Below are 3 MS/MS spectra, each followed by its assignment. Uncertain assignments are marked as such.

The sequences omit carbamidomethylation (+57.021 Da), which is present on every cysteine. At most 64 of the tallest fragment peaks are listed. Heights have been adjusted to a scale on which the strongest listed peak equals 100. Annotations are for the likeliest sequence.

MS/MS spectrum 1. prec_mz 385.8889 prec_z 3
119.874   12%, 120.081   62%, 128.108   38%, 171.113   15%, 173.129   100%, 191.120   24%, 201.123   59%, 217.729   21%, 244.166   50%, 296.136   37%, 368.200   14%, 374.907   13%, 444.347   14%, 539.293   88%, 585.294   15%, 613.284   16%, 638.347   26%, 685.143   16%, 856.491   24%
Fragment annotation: 244.17: y(2) +PK; 539.29: y(5) +TGH; 201.12: b(2) +VT; 173.13: a(2); 171.11: internal VA; 296.14: internal TGH; 120.08: imm(F)
Best candidate: VTVAFVTGHPK [likely, 70%]

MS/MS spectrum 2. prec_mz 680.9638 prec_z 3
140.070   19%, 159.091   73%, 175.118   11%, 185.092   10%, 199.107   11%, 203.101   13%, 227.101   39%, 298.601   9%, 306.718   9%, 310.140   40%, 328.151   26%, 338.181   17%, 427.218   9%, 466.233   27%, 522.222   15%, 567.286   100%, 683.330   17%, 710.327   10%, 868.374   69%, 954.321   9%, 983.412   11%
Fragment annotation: 175.12: y(1) +R; 338.18: y(2) +Y; 466.23: y(3) +Q; 567.29: y(4) +T; 868.37: y(6) +WD; 983.41: y(7) +D; 310.14: b(3)-NH3; 710.33: b(7)-NH3; 199.11: internal TP; 227.10: internal PE; 427.22: internal PETV; 159.09: imm(W)
Best candidate: QTPETVATDN[Deamidated]DWDTQYR [possible, 55%]; alternatively Q[Deamidated]TPETVATDNDWDTQYR [unlikely, 35%]

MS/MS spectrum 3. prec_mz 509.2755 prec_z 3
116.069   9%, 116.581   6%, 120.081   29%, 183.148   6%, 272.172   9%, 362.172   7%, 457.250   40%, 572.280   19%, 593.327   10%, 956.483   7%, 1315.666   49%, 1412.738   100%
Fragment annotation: 272.17: y(2) +PR; 457.25: y(4) +GQ; 572.28: y(5) +D; 1315.67: y(11); 1412.74: y(12) +P; 183.15: a(2); 120.08: imm(F)
Best candidate: LPIRPEFTDGQPR [probable, 90%]

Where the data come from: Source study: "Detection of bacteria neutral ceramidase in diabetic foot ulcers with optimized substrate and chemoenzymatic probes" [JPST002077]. Source organism: Pseudomonas aeruginosa PAO1. The study develops optimized substrates and chemoenzymatic probes to detect bacterial neutral ceramidase, relevant to diabetic foot ulcers. Chemical probe pull-down followed by LC-MS proteomics was used to identify the neutral ceramidase from Pseudomonas aeruginosa PAO1. Recorded for this sample: strain: PAO1. Peptides were generated by digestion with trypsin.